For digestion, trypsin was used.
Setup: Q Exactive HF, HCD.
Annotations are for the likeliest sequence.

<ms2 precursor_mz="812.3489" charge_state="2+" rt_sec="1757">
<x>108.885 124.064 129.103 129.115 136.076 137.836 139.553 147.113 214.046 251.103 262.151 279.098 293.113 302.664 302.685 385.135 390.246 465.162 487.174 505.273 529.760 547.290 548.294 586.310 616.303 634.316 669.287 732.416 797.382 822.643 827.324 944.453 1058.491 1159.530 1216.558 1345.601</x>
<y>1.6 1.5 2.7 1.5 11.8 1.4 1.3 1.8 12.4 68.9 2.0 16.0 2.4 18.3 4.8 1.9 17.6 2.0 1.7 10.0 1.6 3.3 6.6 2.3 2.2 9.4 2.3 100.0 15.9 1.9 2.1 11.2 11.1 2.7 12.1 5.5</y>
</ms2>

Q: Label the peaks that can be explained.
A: 147.113 -> y1; 390.246 -> y3; 505.273 -> y4; 634.316 -> y5; 797.382 -> y6; 944.453 -> y7; 1058.491 -> y8; 1159.530 -> y9; 1216.558 -> y10; 1345.601 -> y11; 279.098 -> b2; 465.162 -> b4; 827.324 -> b7; 129.103 -> y1-H2O; 616.303 -> y5-H2O; 251.103 -> a2; 293.113 -> int YE; 129.115 -> immonium R; 136.076 -> immonium Y

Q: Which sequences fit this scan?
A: DYEGTNFYEDSRK
Match probability: 0.99
Lower-ranked matches: none close

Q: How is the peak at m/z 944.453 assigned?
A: m/z 944.453: y7, the last 7 residues (FYEDSRK), charge 1+.

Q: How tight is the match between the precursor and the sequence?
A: Theoretical m/z = 812.3497, thus error = -1.0 ppm.

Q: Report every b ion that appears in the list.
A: b2, b4 and b7.